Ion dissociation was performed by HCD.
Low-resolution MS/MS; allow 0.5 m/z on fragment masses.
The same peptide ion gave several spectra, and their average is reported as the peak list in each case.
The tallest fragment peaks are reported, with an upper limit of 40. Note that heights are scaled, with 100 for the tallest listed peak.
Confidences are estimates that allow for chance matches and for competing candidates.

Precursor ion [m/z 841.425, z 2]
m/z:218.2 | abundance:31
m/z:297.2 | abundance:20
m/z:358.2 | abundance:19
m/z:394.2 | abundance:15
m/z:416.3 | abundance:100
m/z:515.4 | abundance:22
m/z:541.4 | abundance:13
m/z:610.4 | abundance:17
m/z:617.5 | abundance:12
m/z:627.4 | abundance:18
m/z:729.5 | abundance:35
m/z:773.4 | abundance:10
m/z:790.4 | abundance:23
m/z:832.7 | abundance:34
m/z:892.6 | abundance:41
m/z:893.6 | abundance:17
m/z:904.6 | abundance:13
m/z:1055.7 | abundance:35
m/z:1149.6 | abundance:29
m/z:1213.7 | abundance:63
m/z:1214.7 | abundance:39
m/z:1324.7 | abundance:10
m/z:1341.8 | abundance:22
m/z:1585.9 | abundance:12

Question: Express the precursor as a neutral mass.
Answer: (m/z − 1.00728) × 2 = 1680.835 Da.

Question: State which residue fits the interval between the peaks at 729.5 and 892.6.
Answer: Measured gap 163.1 versus residue mass 163.1: a match to tyrosine (Y).

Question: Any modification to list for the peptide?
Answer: No, there is none to report.

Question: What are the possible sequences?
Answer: PGGEQASYYLTVTPAK (prob. 0.99)

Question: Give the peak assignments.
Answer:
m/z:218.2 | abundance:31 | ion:y2
m/z:297.2 | abundance:20 | ion:y3-H2O
m/z:358.2 | abundance:19 | ion:unknown
m/z:394.2 | abundance:15 | ion:unknown
m/z:416.3 | abundance:100 | ion:y4
m/z:515.4 | abundance:22 | ion:y5
m/z:541.4 | abundance:13 | ion:unknown
m/z:610.4 | abundance:17 | ion:b7-NH3
m/z:617.5 | abundance:12 | ion:unknown
m/z:627.4 | abundance:18 | ion:b7
m/z:729.5 | abundance:35 | ion:y7
m/z:773.4 | abundance:10 | ion:b8-NH3
m/z:790.4 | abundance:23 | ion:b8
m/z:832.7 | abundance:34 | ion:p-H2O^2
m/z:892.6 | abundance:41 | ion:y8
m/z:893.6 | abundance:17 | ion:y8 iso1
m/z:904.6 | abundance:13 | ion:unknown
m/z:1055.7 | abundance:35 | ion:y9
m/z:1149.6 | abundance:29 | ion:b11-H2O
m/z:1213.7 | abundance:63 | ion:y11
m/z:1214.7 | abundance:39 | ion:y11 iso1
m/z:1324.7 | abundance:10 | ion:y12-NH3
m/z:1341.8 | abundance:22 | ion:y12
m/z:1585.9 | abundance:12 | ion:unknown